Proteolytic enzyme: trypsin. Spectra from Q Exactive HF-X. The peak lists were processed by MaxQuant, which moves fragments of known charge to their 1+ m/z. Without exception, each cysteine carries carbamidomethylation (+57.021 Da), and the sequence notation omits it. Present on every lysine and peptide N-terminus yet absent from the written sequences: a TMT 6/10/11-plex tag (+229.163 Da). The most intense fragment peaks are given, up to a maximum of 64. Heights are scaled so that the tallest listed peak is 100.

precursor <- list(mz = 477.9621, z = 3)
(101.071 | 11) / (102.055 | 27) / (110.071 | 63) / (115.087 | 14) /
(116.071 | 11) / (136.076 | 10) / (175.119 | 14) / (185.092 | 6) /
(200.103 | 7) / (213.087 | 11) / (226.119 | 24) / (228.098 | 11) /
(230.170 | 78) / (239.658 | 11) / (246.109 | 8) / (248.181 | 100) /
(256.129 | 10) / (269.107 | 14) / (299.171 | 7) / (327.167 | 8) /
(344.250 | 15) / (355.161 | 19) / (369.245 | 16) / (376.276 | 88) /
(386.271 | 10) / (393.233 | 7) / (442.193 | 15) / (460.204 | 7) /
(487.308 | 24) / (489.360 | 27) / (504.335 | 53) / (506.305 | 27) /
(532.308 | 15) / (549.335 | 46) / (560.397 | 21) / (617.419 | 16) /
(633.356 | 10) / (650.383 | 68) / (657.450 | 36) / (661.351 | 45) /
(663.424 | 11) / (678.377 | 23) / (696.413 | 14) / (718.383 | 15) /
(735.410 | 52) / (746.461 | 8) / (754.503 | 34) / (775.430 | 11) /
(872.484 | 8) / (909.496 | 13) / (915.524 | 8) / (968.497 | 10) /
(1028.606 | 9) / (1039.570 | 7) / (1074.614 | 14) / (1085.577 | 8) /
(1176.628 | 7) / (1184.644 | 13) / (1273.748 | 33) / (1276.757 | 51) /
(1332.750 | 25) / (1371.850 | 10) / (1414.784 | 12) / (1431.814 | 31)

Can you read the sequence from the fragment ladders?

The 3+ precursor at m/z 477.9621 corresponds to a neutral mass of 1430.864 Da.

Here is the y series, read from the C-terminus and starting from water plus a proton (19.018):
y1 376.276: +357.258 = K(+229.16)
y2 489.360: +113.084 = L/I
y3 560.397: +71.037 = A
y4 657.450: +97.053 = P
y5 754.503: +97.053 = P
MH+ minus the last y ion: 677.37 = a gap that this step does not resolve

Starting from a proton (1.007), the b series reads from the N-terminus:
b1 393.233: +392.226 = Y with the terminal +229.16
b2 549.335: +156.102 = R
b3 678.377: +129.042 = E
b4 775.430: +97.053 = P
b5 872.484: +97.054 = P
MH+ minus water minus the last b ion: 541.38 = a gap that this step does not resolve

The peptide matched here is YREPPALK; its mass is calculated as 1430.865 Da. The mass differences alone cannot distinguish L from I.

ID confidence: 0.99
Fragment matches: 102.055 imm(E) | 136.076 imm(Y) | 230.170 cleaved tag | 369.245 y5-NH3^2 | 376.276 y1 | 393.233 b1 | 489.360 y2 | 532.308 b2-NH3 | 549.335 b2 | 560.397 y3 | 650.383 a3 | 657.450 y4 | 661.351 b3-NH3 | 678.377 b3 | 754.503 y5 | 775.430 b4 | 872.484 b5 | 1039.570 b7-NH3